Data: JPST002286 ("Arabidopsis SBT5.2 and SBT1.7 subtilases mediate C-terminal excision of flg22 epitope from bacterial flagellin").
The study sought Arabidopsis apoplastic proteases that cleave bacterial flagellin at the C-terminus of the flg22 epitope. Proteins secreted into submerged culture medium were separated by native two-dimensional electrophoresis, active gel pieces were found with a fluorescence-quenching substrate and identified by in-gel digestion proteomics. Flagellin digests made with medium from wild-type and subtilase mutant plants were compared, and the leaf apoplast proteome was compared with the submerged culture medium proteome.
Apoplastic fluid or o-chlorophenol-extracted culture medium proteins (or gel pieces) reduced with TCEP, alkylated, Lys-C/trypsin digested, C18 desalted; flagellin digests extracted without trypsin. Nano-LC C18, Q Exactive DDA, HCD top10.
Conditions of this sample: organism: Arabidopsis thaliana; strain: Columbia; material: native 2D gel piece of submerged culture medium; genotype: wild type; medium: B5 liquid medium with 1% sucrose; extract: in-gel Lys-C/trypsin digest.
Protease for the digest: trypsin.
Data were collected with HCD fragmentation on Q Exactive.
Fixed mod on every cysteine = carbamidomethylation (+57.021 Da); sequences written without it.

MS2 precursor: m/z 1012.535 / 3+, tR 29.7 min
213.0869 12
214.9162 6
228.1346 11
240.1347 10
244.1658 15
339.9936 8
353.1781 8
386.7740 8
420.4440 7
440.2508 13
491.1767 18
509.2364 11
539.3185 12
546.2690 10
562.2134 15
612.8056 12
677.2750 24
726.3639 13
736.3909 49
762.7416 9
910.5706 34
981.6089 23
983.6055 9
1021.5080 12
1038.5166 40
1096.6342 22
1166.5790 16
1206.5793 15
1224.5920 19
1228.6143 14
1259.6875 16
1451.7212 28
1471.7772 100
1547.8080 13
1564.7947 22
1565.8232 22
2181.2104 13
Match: EGVSTAVSHGLWLNIPDYDAPTQLVKPK
Probability correct: 0.90
Mods: none
Elemental formula: C138H215N35O42
Monoisotopic mass: 3034.5764 Da
Cleavages seen: 9 of 27
Observed mass: 3034.583 Da
Identified fragments:
m/z 213.0869: int PD
m/z 228.1346: int LN
m/z 244.1658: y2
m/z 440.2508: int PTQL
m/z 491.1767: int PDYD
m/z 539.3185: int PTQLV
m/z 562.2134: int PDYDA
m/z 612.8056: b12(2+)
m/z 726.3639: b14(2+)
m/z 736.3909: y13(2+)
m/z 910.5706: y8
m/z 981.6089: y9
m/z 1038.5166: b11
m/z 1096.6342: y10
m/z 1206.5793: b12-H2O
m/z 1224.5920: b12
m/z 1259.6875: y11
m/z 1451.7212: b14
m/z 1471.7772: y13
m/z 1564.7947: b15